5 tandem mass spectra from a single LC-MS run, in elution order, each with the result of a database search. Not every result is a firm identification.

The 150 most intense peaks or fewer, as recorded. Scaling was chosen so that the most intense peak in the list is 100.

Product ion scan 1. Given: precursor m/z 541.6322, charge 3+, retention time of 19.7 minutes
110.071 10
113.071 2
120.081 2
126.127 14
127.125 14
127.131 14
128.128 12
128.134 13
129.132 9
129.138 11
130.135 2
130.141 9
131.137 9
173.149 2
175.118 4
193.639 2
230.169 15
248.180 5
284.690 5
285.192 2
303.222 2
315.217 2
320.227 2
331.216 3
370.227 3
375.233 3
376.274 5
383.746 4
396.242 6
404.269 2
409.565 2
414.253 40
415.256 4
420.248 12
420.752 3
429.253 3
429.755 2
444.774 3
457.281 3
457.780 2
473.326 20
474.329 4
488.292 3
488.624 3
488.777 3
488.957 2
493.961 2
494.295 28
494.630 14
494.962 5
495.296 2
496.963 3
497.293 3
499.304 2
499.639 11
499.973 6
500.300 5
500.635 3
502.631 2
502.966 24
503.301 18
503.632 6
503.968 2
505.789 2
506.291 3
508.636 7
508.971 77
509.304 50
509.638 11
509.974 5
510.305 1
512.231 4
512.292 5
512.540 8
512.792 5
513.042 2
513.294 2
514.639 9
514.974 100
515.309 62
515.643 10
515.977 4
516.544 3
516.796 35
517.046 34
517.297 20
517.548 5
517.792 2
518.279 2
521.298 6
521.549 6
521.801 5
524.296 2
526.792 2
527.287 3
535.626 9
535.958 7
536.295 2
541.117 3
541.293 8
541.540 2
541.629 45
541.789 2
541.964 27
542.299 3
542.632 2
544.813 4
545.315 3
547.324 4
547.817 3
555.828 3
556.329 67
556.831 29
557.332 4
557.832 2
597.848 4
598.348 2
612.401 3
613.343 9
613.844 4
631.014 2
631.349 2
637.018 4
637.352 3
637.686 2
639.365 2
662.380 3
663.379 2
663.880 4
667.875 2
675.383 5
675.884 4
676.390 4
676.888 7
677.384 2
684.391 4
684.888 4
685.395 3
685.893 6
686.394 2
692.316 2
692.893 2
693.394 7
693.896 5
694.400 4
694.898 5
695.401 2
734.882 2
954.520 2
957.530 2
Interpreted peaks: {"376.27": "y1", "473.33": "y2", "315.22": "y3^2+", "383.75": "y4^2+", "457.28": "y5^2+", "556.33": "y7^2+", "331.22": "b1", "512.23": "b2", "612.40": "y3-NH3", "375.23": "y4-NH3^2+", "547.32": "y7-H2O^2+", "547.82": "y7-NH3^2+", "597.85": "y8-H3PO4^2+", "414.25": "b2-H3PO4", "692.32": "b4-H2O", "526.79": "b7-H3PO4^2+", "303.22": "a1", "508.97": "p-H3PO4^3+", "535.63": "p-H2O^3+", "541.63": "p^3+", "110.07": "immonium H", "120.08": "immonium F", "230.17": "tag ion", "126.13": "reporter ion", "127.13": "reporter ion", "127.13": "reporter ion", "128.13": "reporter ion", "128.13": "reporter ion", "129.13": "reporter ion", "129.14": "reporter ion", "130.14": "reporter ion", "130.14": "reporter ion", "131.14": "reporter ion", "415.26": "b2-H3PO4 M+1", "457.78": "y5^2+ M+1", "474.33": "y2 M+1", "509.30": "p-H3PO4^3+ M+1", "509.64": "p-H3PO4^3+ M+2", "509.97": "p-H3PO4^3+ M+3", "535.96": "p-H2O^3+ M+1", "536.30": "p-H2O^3+ M+2", "541.96": "p^3+ M+1", "542.30": "p^3+ M+2", "542.63": "p^3+ M+3", "556.83": "y7^2+ M+1", "557.33": "y7^2+ M+2", "557.83": "y7^2+ M+3", "598.35": "y8-H3PO4^2+ M+1"}
First choice: [+229.1629]-TT[+79.9663]PTFHRPK[+229.1629]
Estimated confidence: 98%
Modifications: a TMT 6/10/11-plex tag on the N-terminus, phosphorylation on T2 and a TMT 6/10/11-plex tag on K9; Elemental formula: C65[13C]8H118N17[15N]2O20P; Theoretical neutral mass: 1621.8747 Da; Protein's organism: Danio rerio; Observed mass: 1621.875 Da; Order taken from the database: P3-T4

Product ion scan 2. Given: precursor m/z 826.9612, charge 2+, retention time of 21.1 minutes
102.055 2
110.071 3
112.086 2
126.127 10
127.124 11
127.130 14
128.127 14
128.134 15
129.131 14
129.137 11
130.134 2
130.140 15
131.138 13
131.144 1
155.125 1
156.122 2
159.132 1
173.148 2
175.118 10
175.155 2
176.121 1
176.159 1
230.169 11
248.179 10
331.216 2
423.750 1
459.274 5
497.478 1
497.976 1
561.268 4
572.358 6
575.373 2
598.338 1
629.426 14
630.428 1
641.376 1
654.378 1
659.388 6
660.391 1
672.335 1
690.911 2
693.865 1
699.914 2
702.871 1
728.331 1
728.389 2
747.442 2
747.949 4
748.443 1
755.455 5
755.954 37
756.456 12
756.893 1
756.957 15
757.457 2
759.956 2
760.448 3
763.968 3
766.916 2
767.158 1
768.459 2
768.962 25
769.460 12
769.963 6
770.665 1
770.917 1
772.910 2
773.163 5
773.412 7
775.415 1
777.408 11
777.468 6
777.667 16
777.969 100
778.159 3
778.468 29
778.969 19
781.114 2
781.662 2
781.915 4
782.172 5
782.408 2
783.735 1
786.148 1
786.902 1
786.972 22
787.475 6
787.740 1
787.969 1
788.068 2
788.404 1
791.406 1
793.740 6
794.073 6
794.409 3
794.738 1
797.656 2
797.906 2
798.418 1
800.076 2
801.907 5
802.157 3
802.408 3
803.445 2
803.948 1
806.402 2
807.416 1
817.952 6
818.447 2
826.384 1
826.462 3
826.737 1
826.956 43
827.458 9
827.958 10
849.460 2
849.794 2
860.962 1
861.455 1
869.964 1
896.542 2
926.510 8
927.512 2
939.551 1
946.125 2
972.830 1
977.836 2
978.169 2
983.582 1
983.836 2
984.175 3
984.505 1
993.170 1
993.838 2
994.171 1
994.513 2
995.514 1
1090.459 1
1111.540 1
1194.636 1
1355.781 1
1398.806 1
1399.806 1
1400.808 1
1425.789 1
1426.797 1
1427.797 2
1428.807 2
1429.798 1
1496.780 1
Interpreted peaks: {"175.12": "y1", "629.43": "y3", "1194.64": "y8", "331.22": "b1", "459.27": "b2", "572.36": "b3", "659.39": "b4", "896.54": "y6-H3PO4", "983.58": "y7-H3PO4", "641.38": "b4-H2O", "926.51": "b7-H3PO4", "690.91": "b9-H3PO4^2+", "777.97": "p-H3PO4^2+", "817.95": "p-H2O^2+", "826.96": "p^2+", "112.09": "immonium R-NH3", "230.17": "tag ion", "126.13": "reporter ion", "127.12": "reporter ion", "127.13": "reporter ion", "128.13": "reporter ion", "128.13": "reporter ion", "129.13": "reporter ion", "129.14": "reporter ion", "130.13": "reporter ion", "130.14": "reporter ion", "131.14": "reporter ion", "131.14": "reporter ion", "176.12": "y1 M+1", "630.43": "y3 M+1", "660.39": "b4 M+1", "778.47": "p-H3PO4^2+ M+1", "778.97": "p-H3PO4^2+ M+2", "818.45": "p-H2O^2+ M+1", "827.46": "p^2+ M+1", "827.96": "p^2+ M+2", "927.51": "b7-H3PO4 M+1"}
First choice: [+229.1629]-TQISPTS[+79.9663]PK[+229.1629]R
Estimated confidence: 95%
Modifications: a TMT 6/10/11-plex tag on the N-terminus, phosphorylation on S7 and a TMT 6/10/11-plex tag on K9; Elemental formula: C63[13C]8H124N17[15N]2O23P; Theoretical neutral mass: 1651.9064 Da; Protein's organism: Danio rerio; Observed mass: 1651.908 Da; Order taken from the database: P5-S7, P8-K9

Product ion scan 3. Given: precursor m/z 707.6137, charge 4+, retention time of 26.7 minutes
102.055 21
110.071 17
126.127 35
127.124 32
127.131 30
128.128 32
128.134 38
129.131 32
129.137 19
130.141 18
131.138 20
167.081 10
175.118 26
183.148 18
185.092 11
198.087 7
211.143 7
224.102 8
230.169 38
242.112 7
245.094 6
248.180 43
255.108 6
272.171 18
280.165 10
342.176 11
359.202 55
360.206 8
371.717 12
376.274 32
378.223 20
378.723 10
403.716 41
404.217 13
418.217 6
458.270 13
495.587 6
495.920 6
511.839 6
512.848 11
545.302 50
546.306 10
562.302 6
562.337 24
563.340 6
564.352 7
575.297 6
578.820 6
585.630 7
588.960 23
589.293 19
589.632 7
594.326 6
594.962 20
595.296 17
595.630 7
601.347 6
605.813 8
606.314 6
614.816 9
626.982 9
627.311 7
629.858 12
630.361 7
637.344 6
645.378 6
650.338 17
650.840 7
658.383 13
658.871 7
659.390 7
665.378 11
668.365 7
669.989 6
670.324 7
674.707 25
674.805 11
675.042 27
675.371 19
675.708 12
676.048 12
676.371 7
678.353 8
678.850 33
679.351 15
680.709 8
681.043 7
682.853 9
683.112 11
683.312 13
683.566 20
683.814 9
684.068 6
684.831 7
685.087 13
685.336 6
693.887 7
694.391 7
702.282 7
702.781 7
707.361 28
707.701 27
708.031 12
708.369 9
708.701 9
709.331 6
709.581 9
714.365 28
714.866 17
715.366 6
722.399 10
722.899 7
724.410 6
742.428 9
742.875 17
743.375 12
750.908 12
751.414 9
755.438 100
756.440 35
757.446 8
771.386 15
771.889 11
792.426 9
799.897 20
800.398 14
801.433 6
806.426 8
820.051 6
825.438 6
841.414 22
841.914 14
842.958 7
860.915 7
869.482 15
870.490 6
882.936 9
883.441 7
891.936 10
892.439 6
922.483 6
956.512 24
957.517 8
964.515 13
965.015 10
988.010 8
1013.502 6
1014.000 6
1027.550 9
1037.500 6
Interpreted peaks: {"175.12": "y1", "359.20": "y3", "458.27": "y4", "545.30": "y5", "658.38": "y6", "755.44": "y7", "378.22": "y7^2+", "869.48": "y8", "956.51": "y9", "1027.55": "y10", "614.82": "b7^2+", "650.34": "b8^2+", "678.85": "b9^2+", "714.37": "b10^2+", "742.88": "b11^2+", "771.39": "b12^2+", "799.90": "b13^2+", "342.18": "y3-NH3", "605.81": "b7-H2O^2+", "601.35": "b8-H3PO4^2+", "629.86": "b9-H3PO4^2+", "665.38": "b10-H3PO4^2+", "693.89": "b11-H3PO4^2+", "722.40": "b12-H3PO4^2+", "750.91": "b13-H3PO4^2+", "801.43": "b14-H3PO4^2+", "841.41": "b14-H2O^2+", "891.94": "b15-H2O^2+", "988.01": "b18-H3PO4^2+", "683.11": "p-H3PO4^4+", "167.08": "int(PS-H2O)", "183.15": "int(PI-CO)", "185.09": "int(PS)", "211.14": "int(PI)", "230.17": "tag ion", "126.13": "reporter ion", "127.12": "reporter ion", "127.13": "reporter ion", "128.13": "reporter ion", "128.13": "reporter ion", "129.13": "reporter ion", "129.14": "reporter ion", "130.14": "reporter ion", "131.14": "reporter ion", "360.21": "y3 M+1", "378.72": "y7^2+ M+1", "546.31": "y5 M+1", "606.31": "b7-H2O^2+ M+1", "630.36": "b9-H3PO4^2+ M+1", "650.84": "b8^2+ M+1", "659.39": "y6 M+1", "679.35": "b9^2+ M+1", "694.39": "b11-H3PO4^2+ M+1", "714.87": "b10^2+ M+1", "715.37": "b10^2+ M+2", "722.90": "b12-H3PO4^2+ M+1", "743.38": "b11^2+ M+1", "751.41": "b13-H3PO4^2+ M+1", "756.44": "y7 M+1", "757.45": "y7 M+2", "771.89": "b12^2+ M+1", "800.40": "b13^2+ M+1", "841.91": "b14-H2O^2+ M+1", "870.49": "y8 M+1", "892.44": "b15-H2O^2+ M+1", "957.52": "y9 M+1"}
First choice: [+229.1629]-SK[+229.1629]S[+79.9663]QSTAAGAGGGTTASNPISVPSR
Estimated confidence: 45%
Other contenders: [+229.1629]-S[+79.9663]K[+229.1629]SQSTAAGAGGGTTASNPISVPSR 40%; [+229.1629]-SK[+229.1629]SQS[+79.9663]TAAGAGGGTTASNPISVPSR 5%
Protein's organism: Danio rerio; Observed mass: 2826.426 Da

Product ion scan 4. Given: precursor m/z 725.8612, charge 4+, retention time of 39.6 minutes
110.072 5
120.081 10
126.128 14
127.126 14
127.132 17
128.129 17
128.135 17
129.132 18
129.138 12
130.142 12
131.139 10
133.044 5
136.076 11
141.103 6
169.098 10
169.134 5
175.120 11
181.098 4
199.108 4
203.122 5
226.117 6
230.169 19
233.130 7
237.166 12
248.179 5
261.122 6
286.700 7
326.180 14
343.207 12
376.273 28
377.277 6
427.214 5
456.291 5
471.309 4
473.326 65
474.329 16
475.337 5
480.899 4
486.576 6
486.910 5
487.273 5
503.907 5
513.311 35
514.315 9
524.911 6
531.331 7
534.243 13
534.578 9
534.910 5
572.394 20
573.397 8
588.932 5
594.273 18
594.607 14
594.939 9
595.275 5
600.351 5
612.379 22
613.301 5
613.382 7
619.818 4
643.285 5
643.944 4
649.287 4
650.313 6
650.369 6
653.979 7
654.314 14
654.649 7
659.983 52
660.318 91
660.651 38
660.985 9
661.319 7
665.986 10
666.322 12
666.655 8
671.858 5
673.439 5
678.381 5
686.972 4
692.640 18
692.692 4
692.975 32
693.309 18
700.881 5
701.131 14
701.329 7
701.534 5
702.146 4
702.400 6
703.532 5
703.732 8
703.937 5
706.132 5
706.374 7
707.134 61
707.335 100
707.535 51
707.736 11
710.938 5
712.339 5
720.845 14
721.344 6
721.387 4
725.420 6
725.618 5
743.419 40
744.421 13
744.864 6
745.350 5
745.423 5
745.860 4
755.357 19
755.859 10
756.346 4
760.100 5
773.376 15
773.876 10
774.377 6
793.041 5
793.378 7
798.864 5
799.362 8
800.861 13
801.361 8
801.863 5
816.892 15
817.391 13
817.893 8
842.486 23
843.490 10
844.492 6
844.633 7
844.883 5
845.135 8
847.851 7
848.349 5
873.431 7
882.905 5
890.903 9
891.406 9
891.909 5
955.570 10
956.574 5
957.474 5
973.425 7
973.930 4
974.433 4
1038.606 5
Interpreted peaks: {"175.12": "y1", "343.21": "y3", "456.29": "y4", "513.31": "y5", "612.38": "y6", "743.42": "y7", "842.49": "y8", "955.57": "y9", "427.21": "b5^2+", "613.30": "b8^2+", "720.85": "b10^2+", "480.90": "b10^3+", "800.86": "b11^2+", "534.24": "b11^3+", "973.43": "b14^2+", "649.29": "b14^3+", "326.18": "y3-NH3", "1038.61": "y10-CH4SO", "671.86": "b10-H3PO4^2+", "712.34": "b10-NH3^2+", "890.90": "b13-H2O^2+", "120.08": "immonium F", "133.04": "immonium C(cam)", "230.17": "tag ion", "126.13": "reporter ion", "127.13": "reporter ion", "127.13": "reporter ion", "128.13": "reporter ion", "128.14": "reporter ion", "129.13": "reporter ion", "129.14": "reporter ion", "130.14": "reporter ion", "131.14": "reporter ion", "514.32": "y5 M+1", "534.58": "b11^3+ M+1", "534.91": "b11^3+ M+2", "613.38": "y6 M+1", "721.34": "b10^2+ M+1", "744.42": "y7 M+1", "745.42": "y7 M+2", "801.36": "b11^2+ M+1", "801.86": "b11^2+ M+2", "843.49": "y8 M+1", "844.49": "y8 M+2", "891.41": "b13-H2O^2+ M+1", "891.91": "b13-H2O^2+ M+2", "956.57": "y9 M+1", "973.93": "b14^2+ M+1", "974.43": "b14^2+ M+2"}
First choice: [+229.1629]-RGSS[+79.9663]RPQFTNC[+57.0215]PTM[+15.9949]IVMVGLPAR
Estimated confidence: 50%
Other contenders: [+229.1629]-RGS[+79.9663]SRPQFTNC[+57.0215]PTM[+15.9949]IVMVGLPAR 50%
Protein's organism: Danio rerio; Observed mass: 2899.416 Da

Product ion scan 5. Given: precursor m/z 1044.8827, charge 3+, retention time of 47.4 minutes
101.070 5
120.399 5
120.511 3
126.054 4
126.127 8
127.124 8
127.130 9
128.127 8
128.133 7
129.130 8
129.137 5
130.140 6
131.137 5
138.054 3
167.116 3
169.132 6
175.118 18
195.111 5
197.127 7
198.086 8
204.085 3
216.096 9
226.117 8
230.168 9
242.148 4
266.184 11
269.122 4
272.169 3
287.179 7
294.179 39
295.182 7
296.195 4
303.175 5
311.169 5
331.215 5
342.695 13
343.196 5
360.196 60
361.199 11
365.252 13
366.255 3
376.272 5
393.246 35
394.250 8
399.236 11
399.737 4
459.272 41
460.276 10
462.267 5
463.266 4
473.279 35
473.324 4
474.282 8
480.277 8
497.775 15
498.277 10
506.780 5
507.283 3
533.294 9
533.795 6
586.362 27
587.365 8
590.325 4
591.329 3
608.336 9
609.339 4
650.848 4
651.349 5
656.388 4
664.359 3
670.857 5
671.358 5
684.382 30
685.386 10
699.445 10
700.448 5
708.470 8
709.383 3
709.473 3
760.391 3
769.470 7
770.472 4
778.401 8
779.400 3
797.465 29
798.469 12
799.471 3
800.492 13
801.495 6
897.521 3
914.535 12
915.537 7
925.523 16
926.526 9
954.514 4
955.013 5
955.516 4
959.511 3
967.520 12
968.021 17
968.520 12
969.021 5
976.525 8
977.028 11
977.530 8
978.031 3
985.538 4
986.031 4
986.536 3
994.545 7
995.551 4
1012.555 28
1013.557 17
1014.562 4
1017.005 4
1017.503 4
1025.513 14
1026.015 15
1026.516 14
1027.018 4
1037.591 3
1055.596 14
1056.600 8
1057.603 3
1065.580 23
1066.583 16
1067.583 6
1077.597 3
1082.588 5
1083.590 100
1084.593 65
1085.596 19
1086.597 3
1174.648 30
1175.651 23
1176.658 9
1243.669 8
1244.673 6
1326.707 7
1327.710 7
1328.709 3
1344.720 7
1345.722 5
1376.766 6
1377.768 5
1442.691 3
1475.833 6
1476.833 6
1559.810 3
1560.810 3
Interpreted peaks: {"175.12": "y1", "303.18": "y2", "360.20": "y3", "473.28": "y4", "586.36": "y5", "699.45": "y6", "800.49": "y7", "914.54": "y8", "1077.60": "y9", "1174.65": "y10", "1442.69": "y12", "1025.51": "y18^2+", "331.22": "b1", "459.27": "b2", "684.38": "b4", "797.47": "b5", "925.52": "b6", "1012.56": "b7", "1083.59": "b8", "1376.77": "b11", "1475.83": "b12", "1243.67": "y11-H3PO4", "1344.72": "y12-H3PO4", "1559.81": "y14-H3PO4", "976.53": "y18-H3PO4^2+", "1017.01": "y18-NH3^2+", "994.55": "b7-H2O", "1065.58": "b8-H2O", "656.39": "a4", "769.47": "a5", "1055.60": "a8", "167.12": "int(PP-CO)", "169.13": "int(PV-CO)", "195.11": "int(PP)", "197.13": "int(PV)", "198.09": "int(QS-H2O)", "216.10": "int(QS)", "226.12": "int(QP)", "242.15": "int(QI)", "294.18": "int(PPV)", "296.20": "int(PVV)", "393.25": "int(PPVV)", "480.28": "int(PPVVS)", "608.34": "int(PPVVSQ)", "101.07": "immonium Q", "230.17": "tag ion", "126.13": "reporter ion", "127.12": "reporter ion", "127.13": "reporter ion", "128.13": "reporter ion", "128.13": "reporter ion", "129.13": "reporter ion", "129.14": "reporter ion", "130.14": "reporter ion", "131.14": "reporter ion", "295.18": "int(PPV) M+1", "361.20": "y3 M+1", "394.25": "int(PPVV) M+1", "460.28": "b2 M+1", "474.28": "y4 M+1", "587.37": "y5 M+1", "609.34": "int(PPVVSQ) M+1", "685.39": "b4 M+1", "700.45": "y6 M+1", "770.47": "a5 M+1", "798.47": "b5 M+1", "799.47": "b5 M+2", "801.50": "y7 M+1", "915.54": "y8 M+1", "926.53": "b6 M+1", "977.03": "y18-H3PO4^2+ M+1", "977.53": "y18-H3PO4^2+ M+2", "978.03": "y18-H3PO4^2+ M+3", "995.55": "b7-H2O M+1", "1013.56": "b7 M+1", "1014.56": "b7 M+2", "1017.50": "y18-NH3^2+ M+1", "1026.02": "y18^2+ M+1", "1026.52": "y18^2+ M+2", "1027.02": "y18^2+ M+3", "1056.60": "a8 M+1", "1057.60": "a8 M+2", "1066.58": "b8-H2O M+1", "1067.58": "b8-H2O M+2", "1084.59": "b8 M+1", "1085.60": "b8 M+2", "1086.60": "b8 M+3", "1175.65": "y10 M+1", "1176.66": "y10 M+2", "1244.67": "y11-H3PO4 M+1", "1345.72": "y12-H3PO4 M+1", "1377.77": "b11 M+1", "1476.83": "b12 M+1", "1560.81": "y14-H3PO4 M+1"}
First choice: [+229.1629]-TQPQIQSAPPVVSQTS[+79.9663]PYNTLLLGQR
Estimated confidence: 99%
Modifications: a TMT 6/10/11-plex tag on the N-terminus and phosphorylation on S16; Elemental formula: C132[13C]4H224N36[15N]O45P; Theoretical neutral mass: 3131.6219 Da; Observed mass: 3131.626 Da; Order taken from the database: P3-Q4, P9-V11, S13-Q14, T15-S16

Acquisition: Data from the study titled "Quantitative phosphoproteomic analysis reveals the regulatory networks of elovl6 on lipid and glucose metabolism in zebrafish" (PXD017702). Sample species: Danio rerio. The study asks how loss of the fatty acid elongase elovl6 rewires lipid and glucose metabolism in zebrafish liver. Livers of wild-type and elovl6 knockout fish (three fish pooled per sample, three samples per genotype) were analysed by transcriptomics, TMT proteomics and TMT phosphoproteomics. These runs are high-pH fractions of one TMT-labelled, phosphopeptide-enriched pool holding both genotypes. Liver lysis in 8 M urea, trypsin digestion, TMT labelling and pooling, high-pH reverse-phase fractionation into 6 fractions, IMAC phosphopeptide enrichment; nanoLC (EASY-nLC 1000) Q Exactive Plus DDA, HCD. Conditions of this sample: material: liver; extract: IMAC phosphopeptide enrichment; tmt mix: wild type and elovl6 knockout livers. Peptides were produced with trypsin as the protease. For these measurements the instrument was Q Exactive Plus and fragmentation was done by HCD.